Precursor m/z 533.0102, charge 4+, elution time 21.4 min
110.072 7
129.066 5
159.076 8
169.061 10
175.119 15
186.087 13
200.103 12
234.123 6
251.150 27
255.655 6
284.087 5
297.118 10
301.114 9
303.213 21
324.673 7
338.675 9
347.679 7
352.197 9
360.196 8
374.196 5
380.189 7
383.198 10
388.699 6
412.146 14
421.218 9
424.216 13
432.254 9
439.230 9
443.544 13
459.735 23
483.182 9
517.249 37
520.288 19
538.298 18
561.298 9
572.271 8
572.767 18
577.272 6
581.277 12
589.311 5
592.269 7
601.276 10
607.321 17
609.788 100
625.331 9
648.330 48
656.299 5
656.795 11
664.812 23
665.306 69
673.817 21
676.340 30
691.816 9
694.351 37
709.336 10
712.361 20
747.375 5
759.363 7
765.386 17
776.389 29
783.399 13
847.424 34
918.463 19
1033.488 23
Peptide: LHTSVSSAQGQDAAQSEEKR
Match probability: 99%
Other possibilities: nothing close
Modifications: none; Chemical formula: C85H141N29O35; Explained intensity: 82%; Species: Homo sapiens; Order not shown by the fragments: L1-H2
Annotation: 110.072 [imm H], 159.076 [internal-SA], 175.119 [y1], 186.087 [internal-QG], 200.103 [internal-AQ], 251.150 [b2], 301.114 [internal-GQD], 303.213 [y2], 347.679 [b7-18(2+)], 352.197 [b3], 380.189 [y6-17(2+)], 383.198 [b8-18(2+)], 388.699 [y6(2+)], 421.218 [b4-18], 424.216 [y7(2+)], 432.254 [y3], 439.230 [b4], 459.735 [y8(2+)], 517.249 [y9(2+)], 520.288 [b5-18], 538.298 [b5], 561.298 [y4], 572.271 [y10-18(2+)], 572.767 [y10-17(2+)], 581.277 [y10(2+)], 601.276 [y11-17(2+)], 607.321 [b6-18], 609.788 [y11(2+)], 625.331 [b6], 648.330 [y5], 664.812 [y12-18(2+)], 665.306 [y12-17(2+)], 673.817 [y12(2+)], 694.351 [b7-18], 709.336 [y13(2+)], 712.361 [b7], 759.363 [y6-17], 765.386 [b8-18], 776.389 [y6], 783.399 [b8], 847.424 [y7], 918.463 [y8], 1033.488 [y9]

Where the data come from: Organism of origin: Homo sapiens. Precursors were fragmented using HCD.